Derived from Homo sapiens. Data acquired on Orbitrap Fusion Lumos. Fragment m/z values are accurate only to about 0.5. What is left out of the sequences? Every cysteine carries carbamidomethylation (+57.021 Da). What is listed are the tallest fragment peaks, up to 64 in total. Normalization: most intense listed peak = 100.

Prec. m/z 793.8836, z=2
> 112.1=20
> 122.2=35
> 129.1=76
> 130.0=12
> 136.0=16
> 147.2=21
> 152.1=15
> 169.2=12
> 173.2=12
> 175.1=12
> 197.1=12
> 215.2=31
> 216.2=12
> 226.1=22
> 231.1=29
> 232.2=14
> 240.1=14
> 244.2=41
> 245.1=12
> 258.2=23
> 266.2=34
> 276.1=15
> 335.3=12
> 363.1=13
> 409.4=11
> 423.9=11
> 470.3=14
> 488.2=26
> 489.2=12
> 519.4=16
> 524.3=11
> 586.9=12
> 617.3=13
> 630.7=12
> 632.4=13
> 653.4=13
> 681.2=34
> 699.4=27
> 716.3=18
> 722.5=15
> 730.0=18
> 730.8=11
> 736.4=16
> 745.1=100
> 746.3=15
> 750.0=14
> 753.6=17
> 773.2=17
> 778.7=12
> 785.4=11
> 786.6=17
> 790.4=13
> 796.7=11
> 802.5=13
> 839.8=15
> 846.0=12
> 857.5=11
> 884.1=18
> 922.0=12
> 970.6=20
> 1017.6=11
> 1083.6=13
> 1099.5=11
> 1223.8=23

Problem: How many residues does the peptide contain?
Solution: 14 residues long.

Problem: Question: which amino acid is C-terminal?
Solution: Lysine, i.e. K.

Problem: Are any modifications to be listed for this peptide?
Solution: Yes, this peptide carries phosphorylation on S3.

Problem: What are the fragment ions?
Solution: y1 +K 147.2, y2 +E 276.1, y4 +PD 488.2, y6 +PN 699.4, y7 +S 786.6, y8 +A 857.5, y9 +L 970.6, y10 +I 1083.6, y13²⁺ +HS(ph)A 730.0, b2 +KH 266.2, b5 +S(ph)AI 617.3, b10 1099.5, y1-H2O 129.1, y2-H2O 258.2, y13-H3PO4²⁺ 681.2, b3-H3PO4 335.3, b5-H3PO4 519.4, b6-H3PO4 632.4, precursor-H3PO4²⁺ 745.1

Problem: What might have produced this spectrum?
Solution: KHS(ph)AILASPNPDEK, probability 99%